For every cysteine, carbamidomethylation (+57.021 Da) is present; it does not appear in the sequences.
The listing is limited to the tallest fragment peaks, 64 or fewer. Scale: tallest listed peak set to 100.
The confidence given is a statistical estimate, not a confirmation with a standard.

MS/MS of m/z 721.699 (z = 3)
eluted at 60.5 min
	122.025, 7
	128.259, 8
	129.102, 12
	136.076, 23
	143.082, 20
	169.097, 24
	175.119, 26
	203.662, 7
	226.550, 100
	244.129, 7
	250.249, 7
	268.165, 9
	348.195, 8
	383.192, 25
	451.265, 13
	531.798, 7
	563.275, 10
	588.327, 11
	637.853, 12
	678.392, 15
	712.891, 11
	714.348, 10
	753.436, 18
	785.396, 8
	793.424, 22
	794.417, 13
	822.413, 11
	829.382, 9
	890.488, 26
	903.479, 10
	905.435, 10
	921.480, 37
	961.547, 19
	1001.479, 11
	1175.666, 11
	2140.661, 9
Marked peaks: 175.12 y1; 451.27 y3; 678.39 y5; 793.42 y6; 921.48 y7; 143.08 b2; 244.13 b3; 903.48 y7-H2O; 785.40 y13-NH3²⁺; 563.28 b11-H2O²⁺; 136.08 imm(Y)
Sequences that fit:
1. AATAYVHSVQDVQDNLYLR [very likely, 90%]
Calculated monoisotopic mass: 2162.0756 Da
Matched intensity: 33%
Bonds covered: 7 of 18
Protein match: Glucose-methanol-choline oxidoreductase N-terminal domain-containing protein (FOMPIDRAFT_1030775, S8FNA5)
Position in protein: 205-223
Measured neutral mass: 2162.075 Da

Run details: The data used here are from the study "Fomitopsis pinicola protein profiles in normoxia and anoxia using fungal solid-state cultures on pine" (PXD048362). The sample analysed here came from Fomitopsis pinicola. Digestion protease: trypsin. The instrument in this experiment was Orbitrap Exploris 480.